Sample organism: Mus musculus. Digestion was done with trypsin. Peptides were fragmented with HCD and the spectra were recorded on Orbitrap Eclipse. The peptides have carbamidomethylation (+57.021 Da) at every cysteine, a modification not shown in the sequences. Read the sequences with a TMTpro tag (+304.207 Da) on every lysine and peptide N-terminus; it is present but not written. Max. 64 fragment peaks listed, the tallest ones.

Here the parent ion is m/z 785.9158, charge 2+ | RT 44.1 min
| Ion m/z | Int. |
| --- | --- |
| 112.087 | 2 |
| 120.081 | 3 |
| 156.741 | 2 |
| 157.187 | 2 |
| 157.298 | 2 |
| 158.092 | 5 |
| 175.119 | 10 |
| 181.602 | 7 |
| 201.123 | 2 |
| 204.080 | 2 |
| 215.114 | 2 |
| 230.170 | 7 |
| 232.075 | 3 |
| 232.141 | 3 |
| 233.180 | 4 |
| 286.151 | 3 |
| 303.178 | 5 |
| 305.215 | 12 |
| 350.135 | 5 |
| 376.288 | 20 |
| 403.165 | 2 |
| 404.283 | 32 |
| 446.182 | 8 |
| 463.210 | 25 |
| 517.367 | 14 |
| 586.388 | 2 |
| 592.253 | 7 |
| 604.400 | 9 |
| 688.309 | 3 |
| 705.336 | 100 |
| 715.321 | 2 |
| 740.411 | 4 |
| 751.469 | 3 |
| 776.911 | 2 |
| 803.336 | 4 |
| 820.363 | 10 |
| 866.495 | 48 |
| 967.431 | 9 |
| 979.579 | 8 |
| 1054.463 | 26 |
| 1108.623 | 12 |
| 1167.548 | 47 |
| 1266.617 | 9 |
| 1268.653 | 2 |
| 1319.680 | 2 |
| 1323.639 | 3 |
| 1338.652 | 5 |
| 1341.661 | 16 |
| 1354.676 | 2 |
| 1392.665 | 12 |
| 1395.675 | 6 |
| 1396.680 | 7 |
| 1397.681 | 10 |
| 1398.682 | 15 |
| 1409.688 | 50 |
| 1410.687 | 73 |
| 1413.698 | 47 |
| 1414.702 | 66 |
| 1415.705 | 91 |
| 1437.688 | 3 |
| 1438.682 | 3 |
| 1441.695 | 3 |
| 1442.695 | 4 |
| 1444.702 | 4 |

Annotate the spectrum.
175.12 y1+, 232.14 y2+, 303.18 y3+, 463.21 y4+, 592.25 y5+, 705.34 y6+, 820.36 y7+, 967.43 y8+, 1054.46 y9+, 1167.55 y10+, 404.28 b1+, 517.37 b2+, 604.40 b3+, 751.47 b4+, 866.50 b5+, 979.58 b6+, 1108.62 b7+, 1268.65 b8+, 158.09 y1-NH3+, 215.11 y2-NH3+, 286.15 y3-NH3+, 446.18 y4-NH3+, 688.31 y6-NH3+, 803.34 y7-NH3+, 586.39 b3-H2O+, 376.29 a1+, 776.91 precursor-H2O++, 201.12 internal LS, 204.08 internal CA-CO, 232.08 internal CA, 350.14 internal SFD, 403.17 internal IEC, 112.09 immonium R-NH3, 120.08 immonium F, 305.22 intact tag

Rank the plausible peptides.
VLSFDIECAGR
Conf.: 99%

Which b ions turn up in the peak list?
b1, b2, b3, b4, b5, b6, b7 and b8.

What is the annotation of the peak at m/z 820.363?
The peak at m/z 820.363 comes from y7+, that is, the last 7 residues (DIECAGR), charge 1+.

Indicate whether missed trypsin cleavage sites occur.
Missed cleavages: none.